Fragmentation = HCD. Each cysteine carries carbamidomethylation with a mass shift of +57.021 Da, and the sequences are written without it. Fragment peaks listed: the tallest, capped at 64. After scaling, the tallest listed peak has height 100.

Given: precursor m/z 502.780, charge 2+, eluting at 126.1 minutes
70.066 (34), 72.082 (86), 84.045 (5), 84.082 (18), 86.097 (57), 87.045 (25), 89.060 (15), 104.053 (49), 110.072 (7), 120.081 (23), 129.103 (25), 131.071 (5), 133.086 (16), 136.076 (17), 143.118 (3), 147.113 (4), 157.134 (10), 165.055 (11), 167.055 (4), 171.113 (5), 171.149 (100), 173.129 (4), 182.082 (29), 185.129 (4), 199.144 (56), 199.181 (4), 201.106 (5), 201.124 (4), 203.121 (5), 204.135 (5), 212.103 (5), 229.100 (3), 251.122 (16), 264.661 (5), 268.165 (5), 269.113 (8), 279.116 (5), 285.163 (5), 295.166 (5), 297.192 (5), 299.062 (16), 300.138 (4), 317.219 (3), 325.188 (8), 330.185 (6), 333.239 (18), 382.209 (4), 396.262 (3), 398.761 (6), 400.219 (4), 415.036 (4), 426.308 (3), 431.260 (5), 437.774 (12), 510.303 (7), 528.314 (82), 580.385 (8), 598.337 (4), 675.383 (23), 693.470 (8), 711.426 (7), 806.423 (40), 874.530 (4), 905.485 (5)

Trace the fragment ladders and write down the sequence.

The precursor ion at m/z 502.780 carries charge 2+, so its neutral mass is 1003.545 Da.

From a start of water plus a proton (19.018), the y ions read from the C-terminal end:
y1 147.113: +128.095 = K
y2 204.135: +57.022 = G
y3 317.219: +113.084 = L/I
y 431.260: +114.041 = perhaps N, or G + G
y 528.314: +97.054 = P
y 675.383: +147.069 = F
y 806.423: +131.040 = M
y 905.485: +99.062 = V
Last y ion to whole peptide (MH+): 99.07 = V

Series: b; read from: N-terminus; start: a proton (1.007):
b2 199.144: +198.137 = perhaps V + V
b3 330.185: +131.041 = M

These steps get as far as VVMFP<gap 114.041>LGK, leaving the gaps open. Each L may be isoleucine.

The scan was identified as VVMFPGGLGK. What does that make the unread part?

114.041 = GG (calculated 114.043)
Calculated mass 1003.552 Da; observed 1003.545 Da.

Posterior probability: 0.90
Ions assigned: {"70.066": "immonium P", "72.082": "immonium V", "84.082": "immonium K-NH3", "86.097": "immonium L/I", "104.053": "immonium M", "120.081": "immonium F", "129.103": "y1-H2O+", "143.118": "GL-CO internal", "147.113": "y1+", "171.113": "GL internal", "171.149": "a2+", "199.144": "b2+", "204.135": "y2+", "212.103": "PGG internal", "251.122": "MF-CO internal", "264.661": "y6++", "279.116": "MF internal", "317.219": "y3+", "325.188": "PGGL internal", "330.185": "b3+", "382.209": "PGGLG internal", "431.260": "y5+", "528.314": "y6+", "675.383": "y7+", "806.423": "y8+", "905.485": "y9+"}